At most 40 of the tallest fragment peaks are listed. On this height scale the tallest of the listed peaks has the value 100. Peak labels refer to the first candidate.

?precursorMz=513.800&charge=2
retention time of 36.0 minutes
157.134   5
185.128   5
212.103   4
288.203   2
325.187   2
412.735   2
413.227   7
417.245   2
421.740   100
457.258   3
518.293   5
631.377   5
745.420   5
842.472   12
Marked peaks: a2 = 157.134, b2 = 185.128, internal PN = 212.103, y2 = 288.203, internal PNL = 325.187, y7-H2O++ = 412.735, y7-NH3++ = 413.227, y3 = 417.245, y7++ = 421.740, y8++ = 457.258, y4 = 518.293, y5 = 631.377, y6 = 745.420, y7 = 842.472
First choice: LAPNLTELR (0.99)
PTMs: none
Formula: C45H79N13O14
Share of listed intensity explained: 100%
Cleavages seen: 7 of 8
Order taken from the database: L8-R9

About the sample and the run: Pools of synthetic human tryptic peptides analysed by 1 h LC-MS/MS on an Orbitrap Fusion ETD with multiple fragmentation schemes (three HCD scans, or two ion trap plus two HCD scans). The fragments were produced by HCD. Origin: chemical peptide synthesis.